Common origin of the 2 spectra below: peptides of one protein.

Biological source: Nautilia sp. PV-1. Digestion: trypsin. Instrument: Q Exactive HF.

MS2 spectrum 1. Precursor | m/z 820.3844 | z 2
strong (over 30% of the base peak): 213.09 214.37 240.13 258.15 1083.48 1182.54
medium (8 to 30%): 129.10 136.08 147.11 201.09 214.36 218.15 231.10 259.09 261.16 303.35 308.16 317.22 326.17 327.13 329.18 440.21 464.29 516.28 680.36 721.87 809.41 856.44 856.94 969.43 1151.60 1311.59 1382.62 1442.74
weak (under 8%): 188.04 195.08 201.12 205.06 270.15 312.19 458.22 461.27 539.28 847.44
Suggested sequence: GSIAEVNC(+57.02)ETDFVAK
Estimated probability: 99%
Fragment annotation: 129.10 y1-H2O+, 147.11 y1+, 201.09 AE internal, 201.12 y2-NH3+, 213.09 ET-H2O internal, 218.15 y2+, 231.10 ET internal, 240.13 b3-H2O+, 258.15 b3+, 317.22 y3+, 329.18 b4+, 440.21 b5-H2O+, 458.22 b5+, 464.29 y4+, 539.28 b6-H2O+, 680.36 y6+, 809.41 y7+, 969.43 y8+, 1083.48 y9+, 1182.54 y10+, 1311.59 y11+, 1382.62 y12+

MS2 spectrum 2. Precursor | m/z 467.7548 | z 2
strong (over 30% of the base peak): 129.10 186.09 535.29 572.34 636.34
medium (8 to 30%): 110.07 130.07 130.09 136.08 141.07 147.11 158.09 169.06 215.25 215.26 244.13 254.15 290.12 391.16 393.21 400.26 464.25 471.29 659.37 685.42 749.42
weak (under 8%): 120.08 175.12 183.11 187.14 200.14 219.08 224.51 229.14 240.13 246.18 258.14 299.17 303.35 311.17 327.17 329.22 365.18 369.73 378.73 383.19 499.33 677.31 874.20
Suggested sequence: ANITAAM(+15.99)VK
Estimated probability: 99%
Fragment annotation: 129.10 y1-H2O+, 130.09 y1-NH3+, 147.11 y1+, 158.09 a2+, 169.06 b2-NH3+, 186.09 b2+, 219.08 AM(+15.99) internal, 244.13 TAA internal, 246.18 y2+, 290.12 AAM(+15.99) internal, 299.17 b3+, 329.22 y3-CH4SO+, 383.19 b4-NH3+, 391.16 TAAM(+15.99) internal, 393.21 y3+, 400.26 y4-CH4SO+, 464.25 y4+, 471.29 y5-CH4SO+, 535.29 y5+, 572.34 y6-CH4SO+, 636.34 y6+, 685.42 y7-CH4SO+, 749.42 y7+

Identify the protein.
Elongation factor Ts (tsf, B9L8B2, Nautilia profundicola).

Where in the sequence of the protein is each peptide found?
ANITAAMVK (2-10), GSIAEVNCETDFVAK (73-87).

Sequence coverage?
In residues: 24 of 307, or 8%.